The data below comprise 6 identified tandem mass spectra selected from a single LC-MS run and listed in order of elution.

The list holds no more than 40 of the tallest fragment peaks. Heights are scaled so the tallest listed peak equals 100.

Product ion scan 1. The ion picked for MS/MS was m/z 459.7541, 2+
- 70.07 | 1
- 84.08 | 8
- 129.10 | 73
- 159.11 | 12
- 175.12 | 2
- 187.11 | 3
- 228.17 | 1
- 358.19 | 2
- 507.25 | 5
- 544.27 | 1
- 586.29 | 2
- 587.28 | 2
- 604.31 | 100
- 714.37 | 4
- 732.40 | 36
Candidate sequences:
1) SVKPGSSTR | very strong, 99%
Chemical formula: C37H67N13O14
Matched intensity: 69%
Taxon: Homo sapiens
Order taken from the database: S1-V2, G5-T8
Assignments: imm. P = 70.07; imm. K-NH3 = 84.08; a2 = 159.11; y1 = 175.12; b2 = 187.11; internal VK = 228.17; y7-NH3++ = 358.19; y5 = 507.25; y6-H2O = 586.29; y6-NH3 = 587.28; y6 = 604.31; y7 = 732.40

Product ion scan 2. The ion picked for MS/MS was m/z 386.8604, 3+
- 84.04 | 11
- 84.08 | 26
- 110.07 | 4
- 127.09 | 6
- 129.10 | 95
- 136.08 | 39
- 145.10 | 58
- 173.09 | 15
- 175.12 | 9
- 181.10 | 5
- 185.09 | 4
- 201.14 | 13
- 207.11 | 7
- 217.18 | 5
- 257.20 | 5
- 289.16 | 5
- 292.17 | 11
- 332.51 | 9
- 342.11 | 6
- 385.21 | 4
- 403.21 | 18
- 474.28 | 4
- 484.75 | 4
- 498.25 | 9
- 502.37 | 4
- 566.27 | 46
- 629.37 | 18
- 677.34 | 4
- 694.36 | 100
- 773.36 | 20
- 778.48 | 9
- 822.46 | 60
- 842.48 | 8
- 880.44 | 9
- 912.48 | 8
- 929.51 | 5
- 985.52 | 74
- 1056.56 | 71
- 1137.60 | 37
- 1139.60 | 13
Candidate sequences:
1) YPETGHGKNR | strong, 90%
Chemical formula: C49H75N17O16
Matched intensity: 15%
Taxon: Homo sapiens
Order taken from the database: P2-E3, T4-H6, G7-K8
Assignments: imm. E-H2O = 84.04; imm. K-NH3 = 84.08; imm. H = 110.07; imm. Y = 136.08; y1 = 175.12; y2 = 289.16; y9+++ = 332.51; y7++ = 385.21; y4 = 474.28; y9++ = 498.25; y8-H2O = 880.44
Likely co-fragmented peptide: TAYKKYNNR, 3+, precursor 386.54. Ions: b2 = 173.09; y4 = 566.27; y5 = 694.36; y6 = 822.46; y7 = 985.52; y8 = 1056.56

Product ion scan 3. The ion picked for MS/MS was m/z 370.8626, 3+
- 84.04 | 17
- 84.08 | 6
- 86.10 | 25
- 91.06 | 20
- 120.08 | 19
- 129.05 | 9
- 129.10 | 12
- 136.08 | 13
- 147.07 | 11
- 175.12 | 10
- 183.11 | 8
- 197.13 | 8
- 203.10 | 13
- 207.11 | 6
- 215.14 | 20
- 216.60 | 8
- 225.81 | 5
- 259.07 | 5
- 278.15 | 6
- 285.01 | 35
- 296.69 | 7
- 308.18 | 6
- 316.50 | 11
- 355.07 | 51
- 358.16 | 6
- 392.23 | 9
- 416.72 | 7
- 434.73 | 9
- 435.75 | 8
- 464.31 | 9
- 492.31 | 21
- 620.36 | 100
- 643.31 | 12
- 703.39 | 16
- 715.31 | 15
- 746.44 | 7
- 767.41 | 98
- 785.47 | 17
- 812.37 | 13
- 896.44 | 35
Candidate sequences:
1) RVHVQM[Oxidation]EPV | strong, 95%
Chemical formula: C47H79N15O14S
Matched intensity: 27%
Taxon: Homo sapiens
Order taken from the database: R1-V4, M6-E7, P8-V9
Assignments: y2-H2O = 197.13; y2 = 215.14; a4 = 464.31; b4 = 492.31; b5 = 620.36; b7 = 896.44

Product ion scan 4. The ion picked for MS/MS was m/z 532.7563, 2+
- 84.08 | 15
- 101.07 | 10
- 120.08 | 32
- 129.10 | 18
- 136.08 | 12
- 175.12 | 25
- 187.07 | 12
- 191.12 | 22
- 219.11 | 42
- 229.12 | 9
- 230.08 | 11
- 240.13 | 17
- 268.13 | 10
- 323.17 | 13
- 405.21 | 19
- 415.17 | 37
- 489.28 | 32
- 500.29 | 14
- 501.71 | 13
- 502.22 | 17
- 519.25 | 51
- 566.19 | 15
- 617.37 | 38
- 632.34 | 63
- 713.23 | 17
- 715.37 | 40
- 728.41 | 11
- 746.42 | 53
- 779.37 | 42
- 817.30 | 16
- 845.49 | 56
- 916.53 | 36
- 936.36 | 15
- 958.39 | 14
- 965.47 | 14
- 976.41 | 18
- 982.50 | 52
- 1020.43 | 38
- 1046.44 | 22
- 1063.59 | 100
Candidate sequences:
1) EGVM[Oxidation]LNTER | very strong, 99%
Chemical formula: C42H73N13O17S
Matched intensity: 27%
Taxon: Homo sapiens
Order taken from the database: E1-G2, T7-E8
Assignments: y1 = 175.12; b2 = 187.07; b3-H2O = 268.13; y3 = 405.21; b4-H2O = 415.17; y4 = 519.25; y5 = 632.34; y6-CH4SO = 715.37; y6 = 779.37
Likely co-fragmented peptide: FAVEKSINR, 2+, precursor 532.30. Ions: b2 = 219.11; y4 = 489.28; y5 = 617.37; y6 = 746.42; y7 = 845.49; y8 = 916.53

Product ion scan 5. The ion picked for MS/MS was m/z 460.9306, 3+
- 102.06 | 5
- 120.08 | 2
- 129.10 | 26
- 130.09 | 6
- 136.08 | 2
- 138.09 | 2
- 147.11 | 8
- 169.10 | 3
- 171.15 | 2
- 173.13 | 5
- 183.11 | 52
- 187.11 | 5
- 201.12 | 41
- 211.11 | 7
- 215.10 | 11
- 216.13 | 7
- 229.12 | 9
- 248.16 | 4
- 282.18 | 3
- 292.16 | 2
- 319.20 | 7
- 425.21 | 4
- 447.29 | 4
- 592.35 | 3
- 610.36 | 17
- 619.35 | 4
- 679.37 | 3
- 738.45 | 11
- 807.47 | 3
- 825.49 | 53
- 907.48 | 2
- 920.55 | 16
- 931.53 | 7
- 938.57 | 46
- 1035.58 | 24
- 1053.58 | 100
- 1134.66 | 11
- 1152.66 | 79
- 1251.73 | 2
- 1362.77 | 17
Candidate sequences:
1) EVVDLSKYKATK | very strong, 99%
Chemical formula: C62H105N15O20
Matched intensity: 83%
Taxon: Homo sapiens
Order taken from the database: none
Assignments: a1 = 102.06; y1-H2O = 129.10; y1-NH3 = 130.09; imm. Y = 136.08; y1 = 147.11; internal VD-CO = 187.11; a2 = 201.12; b2-H2O = 211.11; internal VD = 215.10; internal SK = 216.13; b2 = 229.12; y2 = 248.16; internal KY = 292.16; y3 = 319.20; b4-H2O = 425.21; y4 = 447.29; y5-H2O = 592.35; y5 = 610.36; y6 = 738.45; y7-H2O = 807.47; y7 = 825.49; y8-H2O = 920.55; y8 = 938.57; y9-H2O = 1035.58; y9 = 1053.58; y10-H2O = 1134.66; y10 = 1152.66; y11 = 1251.73

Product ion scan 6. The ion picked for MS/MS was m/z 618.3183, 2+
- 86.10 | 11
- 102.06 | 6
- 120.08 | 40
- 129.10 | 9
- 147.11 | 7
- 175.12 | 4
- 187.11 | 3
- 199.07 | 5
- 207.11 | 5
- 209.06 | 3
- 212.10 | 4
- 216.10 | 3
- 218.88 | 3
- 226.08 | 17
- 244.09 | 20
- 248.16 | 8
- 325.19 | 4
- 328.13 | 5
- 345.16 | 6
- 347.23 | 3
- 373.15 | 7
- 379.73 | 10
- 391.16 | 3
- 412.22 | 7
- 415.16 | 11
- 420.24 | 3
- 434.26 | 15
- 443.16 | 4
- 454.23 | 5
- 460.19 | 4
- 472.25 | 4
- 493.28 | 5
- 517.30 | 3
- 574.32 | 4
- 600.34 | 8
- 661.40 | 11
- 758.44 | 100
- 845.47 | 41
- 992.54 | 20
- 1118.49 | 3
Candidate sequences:
1) ENFSPNLSVTK | very strong, 99%
Chemical formula: C54H86N14O19
Matched intensity: 79%
Taxon: Homo sapiens
Order taken from the database: E1-N2, P5-L7
Assignments: imm. L/I = 86.10; a1 = 102.06; imm. F = 120.08; y1-H2O = 129.10; y1 = 147.11; internal SV = 187.11; internal PN = 212.10; a2 = 216.10; b2-H2O = 226.08; b2 = 244.09; y2 = 248.16; internal PNL = 325.19; y3 = 347.23; b3-H2O = 373.15; y7++ = 379.73; b3 = 391.16; internal SPNL = 412.22; y4 = 434.26; b4-H2O = 460.19; y7 = 758.44; y8 = 845.47; y9 = 992.54

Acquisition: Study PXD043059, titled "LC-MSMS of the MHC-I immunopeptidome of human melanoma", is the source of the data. The specimen is from Homo sapiens. Experimental condition: extract: MHC class I immunoprecipitated peptides. Peptides analyzed as is, no protease digest. Instrument: orbitrap.